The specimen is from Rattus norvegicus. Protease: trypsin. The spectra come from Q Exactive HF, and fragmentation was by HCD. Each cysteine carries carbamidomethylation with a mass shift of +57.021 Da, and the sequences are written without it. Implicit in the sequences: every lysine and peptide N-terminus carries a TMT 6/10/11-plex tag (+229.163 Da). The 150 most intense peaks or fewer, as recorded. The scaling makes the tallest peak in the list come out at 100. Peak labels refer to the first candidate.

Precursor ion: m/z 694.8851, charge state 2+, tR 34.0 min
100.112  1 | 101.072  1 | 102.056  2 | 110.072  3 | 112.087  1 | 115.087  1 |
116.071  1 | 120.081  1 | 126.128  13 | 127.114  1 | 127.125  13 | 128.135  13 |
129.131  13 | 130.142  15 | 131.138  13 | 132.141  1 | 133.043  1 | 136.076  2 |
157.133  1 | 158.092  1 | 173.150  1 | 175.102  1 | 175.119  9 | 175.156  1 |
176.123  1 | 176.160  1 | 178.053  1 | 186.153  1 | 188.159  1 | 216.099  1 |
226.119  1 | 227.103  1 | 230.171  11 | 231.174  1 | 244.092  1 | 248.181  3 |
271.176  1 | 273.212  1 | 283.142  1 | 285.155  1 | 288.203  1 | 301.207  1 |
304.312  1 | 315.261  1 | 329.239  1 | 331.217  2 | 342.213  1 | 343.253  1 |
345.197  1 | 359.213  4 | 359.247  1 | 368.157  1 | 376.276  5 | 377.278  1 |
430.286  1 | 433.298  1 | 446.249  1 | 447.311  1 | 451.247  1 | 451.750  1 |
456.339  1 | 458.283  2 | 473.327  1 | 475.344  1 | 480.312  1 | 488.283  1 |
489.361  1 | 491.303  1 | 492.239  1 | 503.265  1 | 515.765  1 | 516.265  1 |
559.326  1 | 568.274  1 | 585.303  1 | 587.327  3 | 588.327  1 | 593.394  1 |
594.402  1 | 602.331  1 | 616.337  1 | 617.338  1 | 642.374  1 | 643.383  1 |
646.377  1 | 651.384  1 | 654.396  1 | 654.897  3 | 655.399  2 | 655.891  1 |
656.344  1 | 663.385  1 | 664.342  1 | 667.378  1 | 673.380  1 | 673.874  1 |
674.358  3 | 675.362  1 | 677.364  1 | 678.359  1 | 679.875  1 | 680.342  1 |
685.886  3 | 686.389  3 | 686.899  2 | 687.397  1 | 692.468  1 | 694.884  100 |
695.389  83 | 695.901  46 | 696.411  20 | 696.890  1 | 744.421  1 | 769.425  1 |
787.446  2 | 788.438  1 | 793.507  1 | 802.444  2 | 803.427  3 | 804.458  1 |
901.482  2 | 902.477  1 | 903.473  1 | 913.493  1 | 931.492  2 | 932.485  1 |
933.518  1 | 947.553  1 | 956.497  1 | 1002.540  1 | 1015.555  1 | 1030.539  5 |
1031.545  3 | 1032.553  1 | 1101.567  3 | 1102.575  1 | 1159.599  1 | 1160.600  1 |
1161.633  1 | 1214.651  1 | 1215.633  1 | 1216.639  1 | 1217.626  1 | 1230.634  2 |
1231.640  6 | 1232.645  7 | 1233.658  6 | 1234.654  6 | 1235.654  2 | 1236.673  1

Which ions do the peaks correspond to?
| m/z | ion |
|---|---|
| 175.12 | y1 |
| 288.20 | y2 |
| 359.25 | y3 |
| 488.28 | y4 |
| 602.33 | y5 |
| 802.44 | y7 |
| 931.49 | y8 |
| 359.21 | b1 |
| 458.28 | b2 |
| 587.33 | b3 |
| 674.36 | b4 |
| 787.45 | b5 |
| 901.48 | b6 |
| 1030.54 | b7 |
| 1101.57 | b8 |
| 1214.65 | b9 |
| 158.09 | y1-NH3 |
| 271.18 | y2-NH3 |
| 342.21 | y3-NH3 |
| 585.30 | y5-NH3 |
| 913.49 | y8-H2O |
| 656.34 | b4-H2O |
| 769.43 | b5-H2O |
| 331.22 | a1 |
| 430.29 | a2 |
| 559.33 | a3 |
| 1002.54 | a7 |
| 685.89 | precursor-H2O 2+ |
| 694.88 | precursor 2+ |
| 102.06 | immonium E |
| 112.09 | immonium R-NH3 |
| 230.17 | tag ion |
| 126.13 | tag reporter |
| 127.13 | tag reporter |
| 128.14 | tag reporter |
| 129.13 | tag reporter |
| 130.14 | tag reporter |
| 131.14 | tag reporter |
| 132.14 | tag reporter isotope |
| 176.12 | y1 isotope |
| 231.17 | tag ion isotope |
| 588.33 | b3 isotope |
| 675.36 | b4 isotope |
| 686.39 | precursor-H2O 2+ isotope |
| 695.39 | precursor 2+ isotope |
| 1031.55 | b7 isotope |
| 1032.55 | b7 2nd isotope |
| 1102.58 | b8 isotope |

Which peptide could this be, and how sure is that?
EVESLNEALR
Confidence in the match: very high
Next best: none

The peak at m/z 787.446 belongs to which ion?
Peak at m/z 787.446, assigned b5: the first 5 residues (EVESL), charge 1+.

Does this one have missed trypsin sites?
Zero missed sites.

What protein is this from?
Golgin subfamily A member 4 (Golga4, Q5U4E6), residues 1574 to 1583.